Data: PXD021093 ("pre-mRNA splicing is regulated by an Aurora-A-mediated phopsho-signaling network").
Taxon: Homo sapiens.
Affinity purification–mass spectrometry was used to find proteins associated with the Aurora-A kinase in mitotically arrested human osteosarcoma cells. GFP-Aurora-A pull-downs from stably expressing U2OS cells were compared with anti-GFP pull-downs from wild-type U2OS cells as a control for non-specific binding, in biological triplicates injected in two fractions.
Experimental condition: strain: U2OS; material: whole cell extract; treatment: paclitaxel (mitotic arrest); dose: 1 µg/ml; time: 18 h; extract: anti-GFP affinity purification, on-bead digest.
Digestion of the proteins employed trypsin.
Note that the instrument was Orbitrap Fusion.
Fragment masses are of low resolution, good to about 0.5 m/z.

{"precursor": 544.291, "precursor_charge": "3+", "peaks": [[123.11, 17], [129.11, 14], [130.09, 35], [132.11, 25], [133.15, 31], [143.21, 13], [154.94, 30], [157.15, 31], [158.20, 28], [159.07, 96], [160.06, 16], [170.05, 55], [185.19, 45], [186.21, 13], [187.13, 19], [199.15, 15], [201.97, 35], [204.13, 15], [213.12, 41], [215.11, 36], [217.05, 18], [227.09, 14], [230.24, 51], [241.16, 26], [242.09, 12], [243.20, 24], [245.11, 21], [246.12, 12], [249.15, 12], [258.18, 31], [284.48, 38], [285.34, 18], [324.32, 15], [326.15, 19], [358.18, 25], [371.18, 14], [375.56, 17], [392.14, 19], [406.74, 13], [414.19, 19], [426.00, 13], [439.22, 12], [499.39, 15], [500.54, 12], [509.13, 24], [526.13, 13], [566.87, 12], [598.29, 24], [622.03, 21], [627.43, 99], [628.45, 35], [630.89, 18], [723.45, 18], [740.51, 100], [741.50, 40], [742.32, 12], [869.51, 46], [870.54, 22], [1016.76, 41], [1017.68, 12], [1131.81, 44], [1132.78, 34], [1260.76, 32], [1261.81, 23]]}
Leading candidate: WALEDFEIGRPLGK (confidence 0.99)
Mods: none | Formula: C76H115N19O21 | Calculated mass: 1629.8515 Da | Share of listed intensity explained: 48% | Backbone bonds with an ion: 9 of 13 | Protein match: Aurora kinase A (AURKA, O14965) | Location: 128-141 | Species: Homo sapiens | Measured neutral mass: 1629.851 Da | Residues the ladder does not order: W1-A2, G9-R10, P11-L12, G13-K14
Labelled peaks: 129.11 -> y1-H2O | 159.07 -> imm(W) | 187.13 -> y2-NH3 | 204.13 -> y2 | 230.24 -> a2 | 258.18 -> b2 | 371.18 -> b3 or y7²⁺ | 414.19 -> y4 | 509.13 -> y9²⁺ | 622.03 -> y11-H2O²⁺ | 627.43 -> y6 | 628.45 -> y6 isotope | 630.89 -> y11²⁺ | 740.51 -> y7 | 741.50 -> y7 isotope | 869.51 -> y8 | 870.54 -> y8 isotope | 1016.76 -> y9 | 1017.68 -> y9 isotope | 1131.81 -> y10 | 1132.78 -> y10 isotope | 1260.76 -> y11 | 1261.81 -> y11 isotope